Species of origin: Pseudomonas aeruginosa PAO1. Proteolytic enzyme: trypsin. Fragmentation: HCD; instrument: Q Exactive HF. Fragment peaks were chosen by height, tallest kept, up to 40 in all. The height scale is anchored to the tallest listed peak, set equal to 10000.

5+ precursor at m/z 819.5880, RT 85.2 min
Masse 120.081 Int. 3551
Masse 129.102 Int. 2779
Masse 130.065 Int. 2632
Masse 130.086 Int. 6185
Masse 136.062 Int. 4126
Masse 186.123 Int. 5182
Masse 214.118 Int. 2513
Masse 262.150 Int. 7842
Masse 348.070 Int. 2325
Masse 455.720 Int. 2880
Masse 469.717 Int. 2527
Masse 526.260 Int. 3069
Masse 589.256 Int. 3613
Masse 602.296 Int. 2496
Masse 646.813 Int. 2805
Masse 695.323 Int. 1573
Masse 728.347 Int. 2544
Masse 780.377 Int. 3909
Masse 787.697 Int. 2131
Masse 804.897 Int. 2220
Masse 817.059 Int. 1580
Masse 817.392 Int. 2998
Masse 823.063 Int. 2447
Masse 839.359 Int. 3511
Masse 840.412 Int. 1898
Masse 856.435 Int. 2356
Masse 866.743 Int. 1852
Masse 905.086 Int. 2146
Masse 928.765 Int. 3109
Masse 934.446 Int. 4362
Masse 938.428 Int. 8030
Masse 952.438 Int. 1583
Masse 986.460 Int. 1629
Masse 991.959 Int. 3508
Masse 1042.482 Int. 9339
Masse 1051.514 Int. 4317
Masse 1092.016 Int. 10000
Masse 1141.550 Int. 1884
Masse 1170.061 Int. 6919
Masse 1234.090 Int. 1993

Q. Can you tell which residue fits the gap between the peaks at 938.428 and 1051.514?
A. The interval measures 113.086 and matches leucine or isoleucine (L/I), residue mass 113.084.

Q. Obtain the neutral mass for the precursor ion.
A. 4092.904 Da, the result of (m/z minus 1.00728) times 5.

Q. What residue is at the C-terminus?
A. R, that is, arginine.

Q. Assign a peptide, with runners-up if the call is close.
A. NVMGHNWVLSTAADMQGVVTDGMASGLDKDYLKPDDSR - 99%

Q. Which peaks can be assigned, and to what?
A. {"262.150": "y2", "589.256": "y5", "804.897": "y14(2+)", "840.412": "y15(2+)", "934.446": "y17(2+)", "991.959": "y18(2+)", "1042.482": "y19(2+)", "695.323": "y19(3+)", "1092.016": "y20(2+)", "728.347": "y20(3+)", "1141.550": "y21(2+)", "1170.061": "y22(2+)", "780.377": "y22(3+)", "1234.090": "y23(2+)", "823.063": "y23(3+)", "866.743": "y24(3+)", "905.086": "y25(3+)", "928.765": "y26(3+)", "952.438": "y27(3+)", "214.118": "b2", "839.359": "b7", "938.428": "b8", "469.717": "b8(2+)", "1051.514": "b9", "526.260": "b9(2+)", "646.813": "b12-H2O(2+)", "186.123": "a2"}

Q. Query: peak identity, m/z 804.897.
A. Assignment for m/z 804.897: y14(2+), i.e. the last 14 residues (SGLDKDYLKPDDSR), charge 2+.

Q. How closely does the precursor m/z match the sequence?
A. theoretical_mz=819.5869; error=+1.4 ppm.

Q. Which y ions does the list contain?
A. y2, y5, y14, y15, y17, y18, y19, y20, y21, y22, y23, y24, y25, y26 and y27.

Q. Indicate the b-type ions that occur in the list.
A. b2, b7, b8 and b9.